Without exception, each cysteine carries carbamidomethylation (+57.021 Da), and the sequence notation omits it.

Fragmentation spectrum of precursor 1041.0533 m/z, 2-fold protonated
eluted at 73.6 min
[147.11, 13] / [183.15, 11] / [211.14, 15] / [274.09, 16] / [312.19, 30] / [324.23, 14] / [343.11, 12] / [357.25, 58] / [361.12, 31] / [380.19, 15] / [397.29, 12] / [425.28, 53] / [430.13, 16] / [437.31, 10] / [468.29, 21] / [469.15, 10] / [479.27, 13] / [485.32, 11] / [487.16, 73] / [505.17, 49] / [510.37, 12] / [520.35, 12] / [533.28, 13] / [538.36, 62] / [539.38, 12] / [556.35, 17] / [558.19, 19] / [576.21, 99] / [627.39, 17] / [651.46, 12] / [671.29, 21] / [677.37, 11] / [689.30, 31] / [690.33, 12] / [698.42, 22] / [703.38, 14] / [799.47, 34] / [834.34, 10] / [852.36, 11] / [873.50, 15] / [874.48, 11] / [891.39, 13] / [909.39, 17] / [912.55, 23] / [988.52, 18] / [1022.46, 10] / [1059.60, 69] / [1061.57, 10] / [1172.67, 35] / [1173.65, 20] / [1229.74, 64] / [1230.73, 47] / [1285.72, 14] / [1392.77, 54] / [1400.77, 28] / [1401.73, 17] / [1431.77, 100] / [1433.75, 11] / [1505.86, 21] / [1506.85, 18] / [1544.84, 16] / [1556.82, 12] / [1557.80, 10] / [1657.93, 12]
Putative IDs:
- [Formyl]-MGGSSGALYGLFLTAAAQPLK (favoured, 80%)
- something else (outside chance, 20%)
Neutral mass: 2080.092 Da
Fragment matches: 576.21 = b7, 487.16 = b6-H2O, 1059.60 = y10, 1229.74 = y12, 357.25 = y3, 1392.77 = y13, 505.17 = b6, 799.47 = y8, 689.30 = b8, 361.12 = b4, 912.55 = y9, 698.42 = y7, 468.29 = y4-NH3, 1505.86 = y14, 671.29 = b8-H2O, 558.19 = b7-H2O, 909.39 = b10, 627.39 = y6, 556.35 = y5, 274.09 = b3, 430.13 = b5-H2O, 211.14 = int. PL, 147.11 = y1, 343.11 = b4-H2O, 852.36 = b9, 183.15 = int. PL-CO, 1022.46 = b11, 834.34 = b9-H2O

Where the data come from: Source species: Homo sapiens. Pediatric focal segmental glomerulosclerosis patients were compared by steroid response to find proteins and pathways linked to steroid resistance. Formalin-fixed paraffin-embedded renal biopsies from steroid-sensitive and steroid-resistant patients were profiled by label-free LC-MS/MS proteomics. Conditions of this sample: material: kidney biopsy, formalin-fixed paraffin-embedded; clinical group: focal segmental glomerulosclerosis (children). The proteins had been digested by trypsin. Fragmentation was carried out by HCD, with Q Exactive HF as the instrument.